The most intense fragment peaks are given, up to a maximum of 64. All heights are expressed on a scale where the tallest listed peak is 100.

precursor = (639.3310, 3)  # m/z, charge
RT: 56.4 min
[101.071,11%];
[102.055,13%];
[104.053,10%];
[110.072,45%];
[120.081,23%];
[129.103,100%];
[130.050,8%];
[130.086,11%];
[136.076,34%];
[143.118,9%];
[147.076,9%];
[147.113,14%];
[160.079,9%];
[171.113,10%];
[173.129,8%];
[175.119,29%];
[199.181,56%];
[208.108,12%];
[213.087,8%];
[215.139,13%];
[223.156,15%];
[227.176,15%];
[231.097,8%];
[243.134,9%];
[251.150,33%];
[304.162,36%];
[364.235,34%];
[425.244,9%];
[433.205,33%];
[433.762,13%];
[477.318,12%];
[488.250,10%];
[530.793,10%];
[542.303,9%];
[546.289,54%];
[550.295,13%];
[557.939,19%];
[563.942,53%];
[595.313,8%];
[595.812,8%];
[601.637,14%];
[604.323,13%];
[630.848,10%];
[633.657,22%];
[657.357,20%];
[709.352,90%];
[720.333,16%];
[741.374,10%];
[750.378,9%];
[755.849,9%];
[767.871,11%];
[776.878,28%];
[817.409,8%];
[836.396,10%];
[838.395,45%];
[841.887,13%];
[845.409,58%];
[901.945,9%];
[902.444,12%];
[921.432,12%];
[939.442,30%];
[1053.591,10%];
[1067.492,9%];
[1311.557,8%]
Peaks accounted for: 175.12 is y(1) +R; 304.16 is y(2) +E; 433.21 is y(3) +E; 546.29 is y(4) +L; 709.35 is y(5) +Y; 838.40 is y(6) +E; 939.44 is y(7) +T; 1067.49 is y(8) +Q; 720.33 is y(11)(2+) +KED; 776.88 is y(12)(2+) +L; 845.41 is y(13)(2+) +H; 563.94 is y(13)(3+); 901.95 is y(14)(2+) +L; 601.64 is y(14)(3+); 227.18 is b(2) +IL; 364.24 is b(3) +H; 477.32 is b(4) +L; 425.24 is b(7)(2+) +KED; 604.32 is b(10)(2+) +QTE; 921.43 is y(7)-H2O; 767.87 is y(12)-H2O(2+); 836.40 is y(13)-H2O(2+); 530.79 is b(9)-H2O(2+); 595.31 is b(10)-H2O(2+); 595.81 is b(10)-NH3(2+); 199.18 is a(2); 633.66 is p-NH3(3+); 213.09 is TE-H2O internal; 215.14 is LE-CO internal; 223.16 is LH-CO internal; 231.10 is TE internal; 243.13 is LE internal; 251.15 is LH internal; 101.07 is imm(Q); 102.06 is imm(E); 110.07 is imm(H); 136.08 is imm(Y); 902.44 is y(14)(2+) iso1
Interpretation: ILHLKEDQTEYLEER (prob. 0.99)
PTMs: none
Molecular formula: C84H134N22O29
Theoretical neutral mass: 1914.9687 Da
Error: +1.3 ppm
Stretches of unproven order: K5-D7

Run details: The sample was prepared from Homo sapiens. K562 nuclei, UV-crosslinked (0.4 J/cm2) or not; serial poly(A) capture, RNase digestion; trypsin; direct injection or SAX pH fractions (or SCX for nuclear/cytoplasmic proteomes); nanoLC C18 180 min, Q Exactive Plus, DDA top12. Sample details: strain: K562; material: cytoplasmic fraction; extract: total protein; method: nanoLC-MS/MS Q Exactive Plus, data-dependent; fraction: unfractionated. Precursor fragmentation: HCD.